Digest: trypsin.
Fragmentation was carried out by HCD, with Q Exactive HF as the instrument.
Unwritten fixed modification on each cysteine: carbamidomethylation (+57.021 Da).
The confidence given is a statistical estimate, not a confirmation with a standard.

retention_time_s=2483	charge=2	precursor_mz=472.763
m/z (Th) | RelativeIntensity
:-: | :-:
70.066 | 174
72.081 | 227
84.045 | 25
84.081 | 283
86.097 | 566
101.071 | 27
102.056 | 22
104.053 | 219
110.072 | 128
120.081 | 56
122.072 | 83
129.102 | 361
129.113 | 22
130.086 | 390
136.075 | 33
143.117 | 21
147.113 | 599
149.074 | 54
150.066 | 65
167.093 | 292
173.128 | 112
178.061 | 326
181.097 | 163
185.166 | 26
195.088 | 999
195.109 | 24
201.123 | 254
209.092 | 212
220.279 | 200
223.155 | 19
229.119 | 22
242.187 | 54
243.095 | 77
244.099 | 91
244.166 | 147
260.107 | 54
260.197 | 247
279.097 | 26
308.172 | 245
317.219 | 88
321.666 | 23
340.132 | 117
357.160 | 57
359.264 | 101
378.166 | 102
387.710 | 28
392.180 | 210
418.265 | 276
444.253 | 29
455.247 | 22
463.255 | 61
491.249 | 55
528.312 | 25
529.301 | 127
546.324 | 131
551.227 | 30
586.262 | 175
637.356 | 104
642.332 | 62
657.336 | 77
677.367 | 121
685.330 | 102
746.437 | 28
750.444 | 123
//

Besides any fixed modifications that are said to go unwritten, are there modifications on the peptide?
Negative.

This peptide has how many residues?
The peptide has 8 residues.

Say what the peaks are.
y1 (147.113), y2 (260.197), y3 (359.264), y5 (637.356), y6 (750.444), y7 2+ (444.253), b2 (195.088), b3 (308.172), b5 (586.262), b6 (685.330), y1-H2O (129.102), y1-NH3 (130.086), y2-H2O (242.187), a2 (167.093), a6 (657.336), int. YD (279.097), int. YDV (378.166), int. IYD (392.180), int. IYDV (491.249), imm(V) (72.081), imm(K-NH3) (84.081), imm(L/I) (86.097), imm(H) (110.072), imm(Y) (136.075)

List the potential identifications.
  GHIYDVLK [near certain, 99%]